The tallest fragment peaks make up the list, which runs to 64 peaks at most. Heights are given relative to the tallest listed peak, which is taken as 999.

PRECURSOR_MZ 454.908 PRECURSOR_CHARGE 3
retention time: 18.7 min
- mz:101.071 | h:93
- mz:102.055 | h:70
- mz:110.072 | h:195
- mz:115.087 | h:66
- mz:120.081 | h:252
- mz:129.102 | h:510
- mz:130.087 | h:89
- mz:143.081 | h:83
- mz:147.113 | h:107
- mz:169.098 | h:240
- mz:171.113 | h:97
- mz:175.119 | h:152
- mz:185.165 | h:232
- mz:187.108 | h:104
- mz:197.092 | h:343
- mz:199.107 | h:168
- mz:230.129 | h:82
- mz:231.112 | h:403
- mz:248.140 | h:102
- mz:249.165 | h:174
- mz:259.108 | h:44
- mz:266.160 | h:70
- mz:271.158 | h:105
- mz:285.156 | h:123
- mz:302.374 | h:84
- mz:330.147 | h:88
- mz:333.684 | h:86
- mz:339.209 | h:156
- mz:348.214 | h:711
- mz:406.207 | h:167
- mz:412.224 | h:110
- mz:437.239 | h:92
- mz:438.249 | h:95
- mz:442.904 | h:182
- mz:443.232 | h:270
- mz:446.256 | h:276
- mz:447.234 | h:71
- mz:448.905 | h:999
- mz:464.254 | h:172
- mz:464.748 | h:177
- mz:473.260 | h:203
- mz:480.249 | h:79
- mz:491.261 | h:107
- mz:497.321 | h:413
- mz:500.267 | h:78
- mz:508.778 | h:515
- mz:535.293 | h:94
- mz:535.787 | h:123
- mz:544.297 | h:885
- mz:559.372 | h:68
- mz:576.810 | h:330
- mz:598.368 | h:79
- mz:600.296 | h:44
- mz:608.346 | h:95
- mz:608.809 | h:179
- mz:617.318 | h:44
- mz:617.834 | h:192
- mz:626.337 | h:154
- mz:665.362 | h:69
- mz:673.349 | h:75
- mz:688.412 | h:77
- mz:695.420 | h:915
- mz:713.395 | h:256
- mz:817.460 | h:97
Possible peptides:
  QFAAQEEKRQK - 0.99
PTMs: none; Elemental formula: C58H95N19O19; Calculated mass: 1361.7052 Da; Explained intensity: 42%; Bond coverage: 8 of 10; Protein: STE20-like serine/threonine-protein kinase (SLK, Q9H2G2); Position in protein: 1107-1117; Species: Homo sapiens; Observed mass: 1361.702 Da
Ions assigned: 448.905 (p-H2O^3); 544.297 (y9^2); 508.778 (y8^2); 129.102 (y1-H2O); 120.081 (Imm-F); 473.260 (y7^2); 617.834 (y10^2); 608.809 (b10^2); 464.748 (y7-NH3^2); 464.254 (y7-H2O^2); 535.787 (y9-NH3^2); 412.224 (y10^3); 147.113 (y1); 248.140 (a2); 817.460 (y6); 535.293 (y9-H2O^2); 101.071 (a1); 130.087 (y1-NH3); 330.147 (b3-NH3); 500.267 (y8-NH3^2); 688.412 (y5); 102.055 (Imm-E); 559.372 (y4); 259.108 (b2-NH3); 600.296 (b10-NH3^2)

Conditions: Source organism: Homo sapiens. Experimental condition: material: cultured breast cancer cells. Proteolysis: trypsin. Fragmented using HCD.